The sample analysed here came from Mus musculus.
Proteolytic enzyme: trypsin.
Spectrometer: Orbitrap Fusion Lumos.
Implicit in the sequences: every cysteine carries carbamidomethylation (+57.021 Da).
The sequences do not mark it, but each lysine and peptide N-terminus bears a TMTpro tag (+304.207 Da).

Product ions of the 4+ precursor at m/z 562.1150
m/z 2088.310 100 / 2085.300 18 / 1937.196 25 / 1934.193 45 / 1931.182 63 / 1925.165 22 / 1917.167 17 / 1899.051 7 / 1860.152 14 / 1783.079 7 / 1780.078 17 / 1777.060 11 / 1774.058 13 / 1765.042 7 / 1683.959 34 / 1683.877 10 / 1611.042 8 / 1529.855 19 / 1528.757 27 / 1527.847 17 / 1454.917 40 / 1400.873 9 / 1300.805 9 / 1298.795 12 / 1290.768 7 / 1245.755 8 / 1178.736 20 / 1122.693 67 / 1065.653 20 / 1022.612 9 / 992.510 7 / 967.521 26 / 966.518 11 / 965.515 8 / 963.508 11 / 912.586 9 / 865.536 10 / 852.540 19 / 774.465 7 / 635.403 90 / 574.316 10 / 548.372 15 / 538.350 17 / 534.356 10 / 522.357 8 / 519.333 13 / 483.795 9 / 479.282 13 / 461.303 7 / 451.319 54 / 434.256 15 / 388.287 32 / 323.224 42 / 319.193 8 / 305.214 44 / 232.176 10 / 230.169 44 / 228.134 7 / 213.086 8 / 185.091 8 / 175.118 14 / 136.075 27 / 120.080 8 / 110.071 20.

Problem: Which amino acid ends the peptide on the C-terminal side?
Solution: K, that is, lysine.

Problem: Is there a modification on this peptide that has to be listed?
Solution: No, none.

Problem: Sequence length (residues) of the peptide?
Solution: Residue count: 9.

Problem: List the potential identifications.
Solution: KDNVLKPSK
Reliability: 99%

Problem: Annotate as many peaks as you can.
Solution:
ion	m/z
y1 +K	451.32
y2 +S	538.35
y3 +P	635.40
y4^2 +K	534.36
b2 +KD	852.54
b3^2 +N	483.80
b4 +V	1065.65
b5 +L	1178.74
b6 +K	1611.04
cleaved tag	305.21

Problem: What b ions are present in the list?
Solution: b2, b3, b4, b5 and b6.